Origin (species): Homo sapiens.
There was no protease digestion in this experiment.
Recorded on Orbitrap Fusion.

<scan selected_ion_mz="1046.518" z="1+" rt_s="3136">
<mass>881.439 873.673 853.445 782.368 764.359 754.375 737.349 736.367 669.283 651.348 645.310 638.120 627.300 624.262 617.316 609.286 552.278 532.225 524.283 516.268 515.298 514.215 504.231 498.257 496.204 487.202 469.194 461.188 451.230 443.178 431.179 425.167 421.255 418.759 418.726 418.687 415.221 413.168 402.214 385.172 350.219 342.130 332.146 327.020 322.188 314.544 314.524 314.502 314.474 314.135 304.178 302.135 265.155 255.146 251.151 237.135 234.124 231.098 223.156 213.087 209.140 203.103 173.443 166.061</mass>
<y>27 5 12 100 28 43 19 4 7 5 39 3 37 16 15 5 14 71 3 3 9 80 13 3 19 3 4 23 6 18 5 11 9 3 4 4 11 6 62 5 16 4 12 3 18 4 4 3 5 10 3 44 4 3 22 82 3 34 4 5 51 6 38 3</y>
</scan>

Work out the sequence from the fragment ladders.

Taking the precursor at m/z 1046.518 with its charge of 1+, we get a neutral mass of 1045.511 Da.

Beginning at water plus a proton (19.018), read the y ions from the C-terminus:
y2 265.155: +246.137 = a gap (could be F + V, in either order)
y3 402.214: +137.059 = H
y4 515.298: +113.084 = L/I
Final y -> MH+: 531.22 = a gap, not read here

Beginning at a proton (1.007), read the b ions from the N-terminus:
b2 231.098: +230.091 = a gap (could be E + T, or M + V, in either order)
b3 332.146: +101.048 = T
b4 461.188: +129.042 = E
b5 532.225: +71.037 = A
b6 645.310: +113.085 = L/I
b7 782.368: +137.058 = H
b8 881.439: +99.071 = V
From: last b ion; to: whole peptide (MH+ - H2O); difference: 147.07 = F

The steps fix [230.091 Da]TEALHVF, where a mass stands for residues that they leave open. L stands for leucine or isoleucine, which have the same mass.

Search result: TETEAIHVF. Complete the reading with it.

TE weighs 230.090, for the gap of 230.091.
Total: 1045.508 Da calculated, 1045.511 Da from the precursor.

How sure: near certain, 99%
Peak identities: b7+ at 782.368, HV internal at 237.135, b5-H2O+ at 514.215, b5+ at 532.225, y3+ at 402.214, HV-CO internal at 209.140, TEA internal at 302.135, a7+ at 754.375, b6+ at 645.310, b6-H2O+ at 627.300, b2+ at 231.098, b7-H2O+ at 764.359, b8+ at 881.439, b4+ at 461.188, IH internal at 251.151, AIH internal at 322.188, b4-H2O+ at 443.178, IHV internal at 350.219, a6+ at 617.316, a5+ at 504.231, a8+ at 853.445, b3+ at 332.146, TEAI internal at 415.221, y4+ at 515.298, AIHV internal at 421.255, a2+ at 203.103, EAIH internal at 451.230, ETEA internal at 431.179, IH-CO internal at 223.156, y2+ at 265.155